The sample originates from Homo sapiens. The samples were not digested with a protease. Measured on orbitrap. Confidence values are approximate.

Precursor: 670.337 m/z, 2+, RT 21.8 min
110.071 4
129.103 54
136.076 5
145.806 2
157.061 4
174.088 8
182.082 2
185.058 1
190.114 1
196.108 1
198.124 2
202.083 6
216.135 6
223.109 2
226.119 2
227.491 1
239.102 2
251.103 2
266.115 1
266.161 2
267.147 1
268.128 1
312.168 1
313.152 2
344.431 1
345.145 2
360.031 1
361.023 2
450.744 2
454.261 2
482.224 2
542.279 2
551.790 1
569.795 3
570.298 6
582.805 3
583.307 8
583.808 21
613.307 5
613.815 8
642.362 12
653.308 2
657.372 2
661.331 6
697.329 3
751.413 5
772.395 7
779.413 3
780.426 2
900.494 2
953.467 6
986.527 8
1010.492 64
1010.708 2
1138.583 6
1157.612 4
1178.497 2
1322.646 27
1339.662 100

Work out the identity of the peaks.
182.082 y1
239.102 y2
482.224 y4
751.413 y6
953.467 y8
1010.492 y9
1138.583 y10
569.795 y10^2
613.307 y11^2
202.083 b2
986.527 b9
185.058 b2-NH3
312.168 b3-H2O
313.152 b3-NH3
542.279 b10-H2O^2
174.088 a2
661.331 prec-H2O^2
1339.662 prec
136.076 immonium Y

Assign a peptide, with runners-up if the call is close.
NSKGSDRIKDGY
Estimated confidence: 99%
Competing matches: none

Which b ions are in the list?
b2 and b9.

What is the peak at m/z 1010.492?
m/z 1010.492 is identified as y9, representing the last 9 residues (GSDRIKDGY), charge 1+.

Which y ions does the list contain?
y1, y2, y4, y6, y8, y9, y10 and y11.